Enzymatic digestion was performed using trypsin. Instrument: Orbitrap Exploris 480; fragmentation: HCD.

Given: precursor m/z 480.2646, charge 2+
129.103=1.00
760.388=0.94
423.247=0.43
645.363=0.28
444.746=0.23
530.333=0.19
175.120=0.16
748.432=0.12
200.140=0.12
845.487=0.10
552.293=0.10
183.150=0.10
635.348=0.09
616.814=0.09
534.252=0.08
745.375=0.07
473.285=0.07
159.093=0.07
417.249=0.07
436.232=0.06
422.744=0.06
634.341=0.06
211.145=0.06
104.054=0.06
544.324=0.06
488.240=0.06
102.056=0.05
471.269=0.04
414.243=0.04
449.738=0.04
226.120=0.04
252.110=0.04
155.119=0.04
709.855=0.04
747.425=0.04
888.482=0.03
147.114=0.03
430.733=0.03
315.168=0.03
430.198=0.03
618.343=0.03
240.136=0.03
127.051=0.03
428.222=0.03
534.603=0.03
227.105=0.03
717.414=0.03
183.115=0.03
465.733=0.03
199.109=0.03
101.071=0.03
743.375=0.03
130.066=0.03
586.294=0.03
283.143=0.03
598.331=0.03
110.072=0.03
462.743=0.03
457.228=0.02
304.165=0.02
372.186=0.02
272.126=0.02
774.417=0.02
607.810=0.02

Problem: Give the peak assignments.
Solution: 175.120 y1+ +R, 304.165 y2+ +E, 417.249 y3+ +L, 530.333 y4+ +I, 645.363 y5+ +D, 760.388 y6+ +D, 888.482 y7+ +K, 444.746 y7++, 200.140 b2+ +AK, 315.168 b3+ +D, 430.198 b4+ +D, 372.186 y6-NH3++, 436.232 y7-NH3++, 183.115 b2-NH3+, 102.056 immonium E

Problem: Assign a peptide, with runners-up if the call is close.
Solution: AKDDILER
Confidence: secure, 99%

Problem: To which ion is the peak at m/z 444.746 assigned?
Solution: Ion: y7++. m/z: 444.746. Corresponds to the last 7 residues (KDDILER), charge 2+.

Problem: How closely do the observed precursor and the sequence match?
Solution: Computed m/z 480.2615, giving +6.5 ppm error.

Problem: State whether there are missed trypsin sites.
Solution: Missed sites: 1, after K2.